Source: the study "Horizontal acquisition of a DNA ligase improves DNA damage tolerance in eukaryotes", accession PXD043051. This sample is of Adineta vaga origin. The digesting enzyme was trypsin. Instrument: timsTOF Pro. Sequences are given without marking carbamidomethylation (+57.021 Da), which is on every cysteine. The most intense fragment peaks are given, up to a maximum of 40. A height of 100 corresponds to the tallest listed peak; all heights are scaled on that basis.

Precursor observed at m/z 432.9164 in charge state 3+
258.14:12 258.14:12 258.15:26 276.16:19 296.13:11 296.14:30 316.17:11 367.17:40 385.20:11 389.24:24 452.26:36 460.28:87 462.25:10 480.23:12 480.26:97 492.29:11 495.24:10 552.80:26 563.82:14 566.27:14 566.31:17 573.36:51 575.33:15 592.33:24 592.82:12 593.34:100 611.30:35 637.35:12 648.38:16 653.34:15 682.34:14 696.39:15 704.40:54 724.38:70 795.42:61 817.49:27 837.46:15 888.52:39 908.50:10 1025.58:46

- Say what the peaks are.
  276.16: y2 +EK, 389.24: y3 +L, 460.28: y4 +A, 573.36: y5 +L, 704.40: y6 +M, 817.49: y7 +L, 888.52: y8 +A, 1025.58: y9 +H, 563.82: y10(2+) +T, 592.33: y11(2+) +G, 480.26: b5, 593.34: b6 +L, 724.38: b7 +M, 837.46: b8 +L, 908.50: b9 +A, 258.14: y2-H2O, 462.25: b5-H2O, 575.33: b6-H2O, 452.26: a5, 696.39: a7, 296.14: internal GTH, 316.17: internal ALM, 367.17: internal GTHA

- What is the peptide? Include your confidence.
  LGTHALMLALEK
Match confidence: very strong

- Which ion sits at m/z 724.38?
  m/z 724.38 is assigned as b7, that is, the first 7 residues (LGTHALM), charge 1+.

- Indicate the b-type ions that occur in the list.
  b5, b6, b7, b8 and b9.

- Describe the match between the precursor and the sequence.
  With a calculated m/z of 432.9163, the error comes to +0.2 ppm.

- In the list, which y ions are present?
  y2, y3, y4, y5, y6, y7, y8, y9, y10 and y11.